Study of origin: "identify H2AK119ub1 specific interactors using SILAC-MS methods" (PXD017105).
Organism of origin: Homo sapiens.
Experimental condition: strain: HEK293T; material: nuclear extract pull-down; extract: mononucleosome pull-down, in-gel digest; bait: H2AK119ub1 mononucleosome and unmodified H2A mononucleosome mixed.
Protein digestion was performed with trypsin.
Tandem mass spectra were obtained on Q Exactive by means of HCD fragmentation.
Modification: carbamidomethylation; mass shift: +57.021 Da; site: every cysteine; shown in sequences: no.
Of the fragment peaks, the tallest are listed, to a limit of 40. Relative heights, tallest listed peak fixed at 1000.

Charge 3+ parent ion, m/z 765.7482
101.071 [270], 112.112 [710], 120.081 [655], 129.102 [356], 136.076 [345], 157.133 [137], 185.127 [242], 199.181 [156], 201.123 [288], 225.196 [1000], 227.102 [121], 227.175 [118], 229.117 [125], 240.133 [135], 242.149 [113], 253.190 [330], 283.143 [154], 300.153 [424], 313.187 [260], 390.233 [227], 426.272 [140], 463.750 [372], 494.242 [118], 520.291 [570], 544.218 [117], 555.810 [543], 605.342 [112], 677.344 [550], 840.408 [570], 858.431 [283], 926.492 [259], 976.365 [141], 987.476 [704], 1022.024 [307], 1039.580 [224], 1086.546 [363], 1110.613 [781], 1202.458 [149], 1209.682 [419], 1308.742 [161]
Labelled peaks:
y3 +KDK 390.233
y6 +GTE 677.344
y7 +Y 840.408
y8 +F 987.476
y8 2+ 494.242
y9 +V 1086.546
y18 2+ 1022.024
b2 +[Delta:H(2)C(2)]-II 253.190
b8 926.492
b8 2+ 463.750
b9 +L 1039.580
b9 2+ 520.291
b10 +A 1110.613
b10 2+ 555.810
b11 +V 1209.682
b11 2+ 605.342
b12 +V 1308.742
y1-H2O 129.102
a1 112.112
a2 225.196
LA-CO internal 157.133
LA internal 185.127
LL-CO internal 199.181
IS internal 201.123
LL internal 227.175
DL internal 229.117
immonium F 120.081
immonium Y 136.076
Match: [Delta:H(2)C(2)]-IISSDRDLLAVVFYGTEKDK, long shot, 25%